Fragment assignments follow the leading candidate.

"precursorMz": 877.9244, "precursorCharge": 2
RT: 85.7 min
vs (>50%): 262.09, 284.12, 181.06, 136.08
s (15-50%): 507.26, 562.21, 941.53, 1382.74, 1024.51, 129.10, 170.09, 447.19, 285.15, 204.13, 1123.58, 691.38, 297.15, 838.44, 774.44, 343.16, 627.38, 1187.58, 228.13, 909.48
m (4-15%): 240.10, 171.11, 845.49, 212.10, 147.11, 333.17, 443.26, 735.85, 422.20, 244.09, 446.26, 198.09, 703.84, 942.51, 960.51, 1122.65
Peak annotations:
y1 +K	147.11
y4 +NM[Oxidation]V	507.26
y6 +AI	691.38
y7 +F	838.44
y8 +A	909.48
y9 +D	1024.51
y10 +Y	1187.58
y13 2+ +PGE	735.85
b2 +LG	171.11
b3 +N	285.15
y1-H2O	129.10
y4-CH4SO	443.26
y6-CH4SO	627.38
y7-CH4SO	774.44
y8-CH4SO	845.49
y9-CH4SO	960.51
y10-CH4SO	1123.58
y13-CH4SO 2+	703.84
b5-NH3	422.20
int PGE	284.12
int PGEY	447.19
int PGEYD	562.21
immonium Y	136.08
Possible identities:
  LGNPGEYDAFAINM[Oxidation]VK, confident, 99%
Modifications: oxidation on M14
Molecular formula: C78H119N19O25S
Monoisotopic mass: 1753.8345 Da
Mass error: -0.2 ppm
Backbone bonds with an ion: 9 of 15
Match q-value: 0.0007
Precursor neutral mass: 1753.834 Da

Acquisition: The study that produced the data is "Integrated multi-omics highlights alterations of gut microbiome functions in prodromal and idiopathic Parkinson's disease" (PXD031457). Conditions of this sample: organism: human gut metagenome; material: feces. Protein cleavage by trypsin. What were the spectra measured on? Q Exactive HF.